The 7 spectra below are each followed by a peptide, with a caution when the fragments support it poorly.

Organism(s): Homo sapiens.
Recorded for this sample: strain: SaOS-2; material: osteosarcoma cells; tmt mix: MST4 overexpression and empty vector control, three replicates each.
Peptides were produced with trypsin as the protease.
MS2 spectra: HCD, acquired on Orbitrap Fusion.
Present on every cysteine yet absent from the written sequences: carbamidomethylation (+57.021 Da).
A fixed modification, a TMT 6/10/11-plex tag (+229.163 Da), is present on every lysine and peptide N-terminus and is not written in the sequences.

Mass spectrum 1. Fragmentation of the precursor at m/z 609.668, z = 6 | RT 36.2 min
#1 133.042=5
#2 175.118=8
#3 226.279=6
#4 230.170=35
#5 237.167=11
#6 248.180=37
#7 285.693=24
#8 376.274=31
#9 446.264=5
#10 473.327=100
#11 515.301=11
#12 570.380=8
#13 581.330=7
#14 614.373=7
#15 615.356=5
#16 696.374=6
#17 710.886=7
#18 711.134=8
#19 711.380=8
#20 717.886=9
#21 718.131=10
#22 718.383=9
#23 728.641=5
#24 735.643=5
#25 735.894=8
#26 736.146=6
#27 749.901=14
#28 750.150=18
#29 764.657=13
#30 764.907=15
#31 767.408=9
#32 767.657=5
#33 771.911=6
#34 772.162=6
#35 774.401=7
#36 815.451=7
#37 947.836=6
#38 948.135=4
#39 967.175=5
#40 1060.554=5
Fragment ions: -
Sequences that fit: not identified

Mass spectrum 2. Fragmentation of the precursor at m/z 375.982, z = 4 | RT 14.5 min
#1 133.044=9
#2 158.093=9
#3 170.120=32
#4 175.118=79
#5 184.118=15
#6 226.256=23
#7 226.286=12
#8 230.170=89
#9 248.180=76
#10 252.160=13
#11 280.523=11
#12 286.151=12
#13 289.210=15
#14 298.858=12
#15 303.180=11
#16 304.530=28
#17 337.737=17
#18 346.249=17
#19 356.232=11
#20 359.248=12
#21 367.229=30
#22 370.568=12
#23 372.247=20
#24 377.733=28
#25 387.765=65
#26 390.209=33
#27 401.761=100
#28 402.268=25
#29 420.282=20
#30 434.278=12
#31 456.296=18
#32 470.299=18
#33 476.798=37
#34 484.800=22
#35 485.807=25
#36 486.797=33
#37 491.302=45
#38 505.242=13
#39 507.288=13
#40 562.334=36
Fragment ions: 491.302 y2; 562.334 y3; 337.737 b2++; 401.761 b3++; 470.299 b4++; 359.248 y1-NH3; 230.170 whole tag
Sequences that fit:
* KSQHADK [0.45]

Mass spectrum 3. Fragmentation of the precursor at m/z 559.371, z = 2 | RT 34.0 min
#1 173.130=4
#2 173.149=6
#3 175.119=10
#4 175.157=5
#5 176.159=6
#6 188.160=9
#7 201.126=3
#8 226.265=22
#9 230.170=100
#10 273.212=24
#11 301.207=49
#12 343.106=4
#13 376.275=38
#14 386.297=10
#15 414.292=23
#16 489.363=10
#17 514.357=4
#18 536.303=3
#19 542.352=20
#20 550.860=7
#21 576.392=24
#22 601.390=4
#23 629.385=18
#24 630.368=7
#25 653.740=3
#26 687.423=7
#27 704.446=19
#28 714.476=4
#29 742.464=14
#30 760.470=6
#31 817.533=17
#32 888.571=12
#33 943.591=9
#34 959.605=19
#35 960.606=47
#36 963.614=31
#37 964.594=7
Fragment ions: 376.275 y1; 576.392 y3; 704.446 y5; 817.533 y6; 301.207 b1; 414.292 b2; 542.352 b4; 742.464 b6; 687.423 y5-NH3; 273.212 a1; 386.297 a2; 514.357 a4; 550.860 prec-NH3++; 230.170 whole tag
Sequences that fit:
* AIAGTVK [0.35]

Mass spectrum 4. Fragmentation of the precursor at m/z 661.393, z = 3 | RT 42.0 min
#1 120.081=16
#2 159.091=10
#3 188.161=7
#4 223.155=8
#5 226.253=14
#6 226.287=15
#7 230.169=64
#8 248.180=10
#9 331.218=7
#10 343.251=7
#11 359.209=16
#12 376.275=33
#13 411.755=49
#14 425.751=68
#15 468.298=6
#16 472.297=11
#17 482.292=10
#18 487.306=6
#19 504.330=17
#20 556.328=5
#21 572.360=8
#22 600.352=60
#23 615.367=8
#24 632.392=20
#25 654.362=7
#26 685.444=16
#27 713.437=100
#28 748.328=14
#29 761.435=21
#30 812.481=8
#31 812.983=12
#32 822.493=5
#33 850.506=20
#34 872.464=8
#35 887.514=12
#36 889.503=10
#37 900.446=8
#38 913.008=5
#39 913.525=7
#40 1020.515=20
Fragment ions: -
Sequences that fit: no peptide assigned

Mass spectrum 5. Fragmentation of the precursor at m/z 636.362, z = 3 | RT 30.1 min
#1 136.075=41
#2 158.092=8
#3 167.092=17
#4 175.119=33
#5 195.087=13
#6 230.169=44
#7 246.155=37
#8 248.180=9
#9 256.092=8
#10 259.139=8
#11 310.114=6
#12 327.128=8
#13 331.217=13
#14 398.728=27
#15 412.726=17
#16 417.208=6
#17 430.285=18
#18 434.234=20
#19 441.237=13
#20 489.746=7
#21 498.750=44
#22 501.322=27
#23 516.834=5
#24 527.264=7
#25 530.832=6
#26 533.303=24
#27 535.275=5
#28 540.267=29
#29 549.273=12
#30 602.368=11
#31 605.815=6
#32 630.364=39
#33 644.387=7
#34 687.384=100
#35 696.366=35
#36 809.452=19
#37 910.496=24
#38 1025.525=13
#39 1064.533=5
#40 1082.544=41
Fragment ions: -
Sequences that fit: no peptide assigned

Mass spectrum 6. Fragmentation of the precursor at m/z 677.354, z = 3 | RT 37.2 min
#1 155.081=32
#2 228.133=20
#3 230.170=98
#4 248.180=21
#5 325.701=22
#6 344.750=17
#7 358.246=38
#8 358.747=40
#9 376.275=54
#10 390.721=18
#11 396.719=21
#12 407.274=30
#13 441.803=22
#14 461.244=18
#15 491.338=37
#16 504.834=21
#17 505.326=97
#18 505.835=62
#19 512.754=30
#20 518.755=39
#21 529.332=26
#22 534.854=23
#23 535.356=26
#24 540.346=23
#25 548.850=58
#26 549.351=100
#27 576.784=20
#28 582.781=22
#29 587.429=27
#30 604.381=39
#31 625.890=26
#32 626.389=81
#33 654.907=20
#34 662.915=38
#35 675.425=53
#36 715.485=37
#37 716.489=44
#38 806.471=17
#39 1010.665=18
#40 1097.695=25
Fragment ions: -
Sequences that fit: unknown

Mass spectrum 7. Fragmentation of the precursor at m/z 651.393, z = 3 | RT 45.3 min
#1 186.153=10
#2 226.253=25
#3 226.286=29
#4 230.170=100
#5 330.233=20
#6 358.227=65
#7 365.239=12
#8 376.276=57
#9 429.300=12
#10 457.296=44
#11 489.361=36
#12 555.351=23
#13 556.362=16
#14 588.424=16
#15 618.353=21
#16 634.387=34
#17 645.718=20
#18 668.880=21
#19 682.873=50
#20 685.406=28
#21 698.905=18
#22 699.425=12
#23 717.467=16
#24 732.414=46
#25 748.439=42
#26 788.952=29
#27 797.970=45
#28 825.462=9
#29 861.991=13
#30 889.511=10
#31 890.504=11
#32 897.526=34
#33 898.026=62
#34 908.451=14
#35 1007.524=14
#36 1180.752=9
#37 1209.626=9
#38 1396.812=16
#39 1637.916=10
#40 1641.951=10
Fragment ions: -
Sequences that fit: no reliable match